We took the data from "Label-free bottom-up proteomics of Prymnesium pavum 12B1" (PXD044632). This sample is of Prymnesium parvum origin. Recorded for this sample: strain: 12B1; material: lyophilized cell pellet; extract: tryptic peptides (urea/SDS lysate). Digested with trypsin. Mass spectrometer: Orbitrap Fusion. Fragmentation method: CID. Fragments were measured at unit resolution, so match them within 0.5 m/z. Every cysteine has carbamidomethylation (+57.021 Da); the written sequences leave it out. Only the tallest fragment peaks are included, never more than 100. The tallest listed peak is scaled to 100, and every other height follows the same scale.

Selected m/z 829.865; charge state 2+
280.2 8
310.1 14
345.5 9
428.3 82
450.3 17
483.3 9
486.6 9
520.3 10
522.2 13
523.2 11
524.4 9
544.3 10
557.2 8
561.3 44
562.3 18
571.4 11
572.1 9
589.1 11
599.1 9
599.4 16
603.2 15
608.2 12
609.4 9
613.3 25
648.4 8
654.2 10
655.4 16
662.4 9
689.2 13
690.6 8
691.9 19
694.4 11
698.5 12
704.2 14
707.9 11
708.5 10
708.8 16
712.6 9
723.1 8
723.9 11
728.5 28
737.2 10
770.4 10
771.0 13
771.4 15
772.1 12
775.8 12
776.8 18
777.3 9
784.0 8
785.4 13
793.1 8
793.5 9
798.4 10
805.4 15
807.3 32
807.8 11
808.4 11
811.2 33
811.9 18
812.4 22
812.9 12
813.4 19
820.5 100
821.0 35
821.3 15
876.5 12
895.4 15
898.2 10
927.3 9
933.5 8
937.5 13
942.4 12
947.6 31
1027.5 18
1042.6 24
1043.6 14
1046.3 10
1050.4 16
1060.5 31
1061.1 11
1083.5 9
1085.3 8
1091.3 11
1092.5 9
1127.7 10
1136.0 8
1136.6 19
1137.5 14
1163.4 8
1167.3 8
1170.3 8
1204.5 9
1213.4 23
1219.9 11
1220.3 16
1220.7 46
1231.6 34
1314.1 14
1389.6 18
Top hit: CFFDM(ox)TIDGQPVGR (confidence 90%)
Theoretical neutral mass: 1657.7229 Da
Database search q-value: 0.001
From protein: Peptidyl-prolyl cis-trans isomerase (AB1Y20_021409, A0AB34JLF8)
Position in protein: 81-94
Organism: Prymnesium parvum
Observed mass: 1657.715 Da
Order not fixed by the main ion series: C1-F3, D4-M5, T6-I7, G9-Q10, P11-R14
Peaks accounted for:
m/z 280.2: a2+
m/z 428.3: y4+
m/z 613.3: y6+
m/z 689.2: a5+
m/z 728.5: y7+
m/z 820.5: parent-H2O++
m/z 942.4: y9+
m/z 1046.3: b8+
m/z 1204.5: y11+
m/z 1231.6: b10+